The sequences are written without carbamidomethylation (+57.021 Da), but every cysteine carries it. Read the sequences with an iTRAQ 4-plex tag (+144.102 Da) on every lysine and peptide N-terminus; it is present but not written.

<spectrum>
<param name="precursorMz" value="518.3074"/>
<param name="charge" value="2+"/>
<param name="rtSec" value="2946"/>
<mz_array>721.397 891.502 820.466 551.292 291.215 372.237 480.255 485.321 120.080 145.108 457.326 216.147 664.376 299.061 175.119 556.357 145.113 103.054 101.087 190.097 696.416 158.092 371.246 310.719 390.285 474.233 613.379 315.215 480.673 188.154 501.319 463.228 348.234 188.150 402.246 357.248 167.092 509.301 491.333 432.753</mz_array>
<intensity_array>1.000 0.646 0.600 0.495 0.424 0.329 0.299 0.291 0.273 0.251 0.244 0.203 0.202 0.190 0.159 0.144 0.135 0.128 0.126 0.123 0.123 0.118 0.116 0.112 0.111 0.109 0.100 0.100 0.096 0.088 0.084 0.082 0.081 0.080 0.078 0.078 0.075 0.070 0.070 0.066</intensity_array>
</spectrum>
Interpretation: AVGLAGTFR (99%)
Modifications: only the fixed ones
Calculated monoisotopic mass: 1034.5995 Da
Precursor mass error: +0.8 ppm
Intensity explained: 64%
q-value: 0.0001
Protein: Collagen alpha-1(XVIII) chain (COL18A1, P39060)
Residues: 1610-1618
Measured neutral mass: 1034.600 Da
Residues whose order the peaks leave open: T7-F8
Ions assigned: 175.119 = y1 | 480.255 = y4 | 551.292 = y5 | 664.376 = y6 | 721.397 = y7 | 820.466 = y8 | 216.147 = b1 | 315.215 = b2 | 372.237 = b3 | 485.321 = b4 | 556.357 = b5 | 613.379 = b6 | 158.092 = y1-NH3 | 463.228 = y4-NH3 | 696.416 = b7-H2O | 188.150 = a1 | 457.326 = a4 | 509.301 = precursor-H2O++ | 120.080 = imm(F) | 145.108 = intact tag

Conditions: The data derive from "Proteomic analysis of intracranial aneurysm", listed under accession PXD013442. organism=Homo sapiens. Conditions of this sample: material: brain vessel tissue; groups in itraq mix: control and three intracranial aneurysm subgroups (pooled). The digestion used trypsin. The instrument was LTQ Orbitrap, and the fragmentation method was HCD.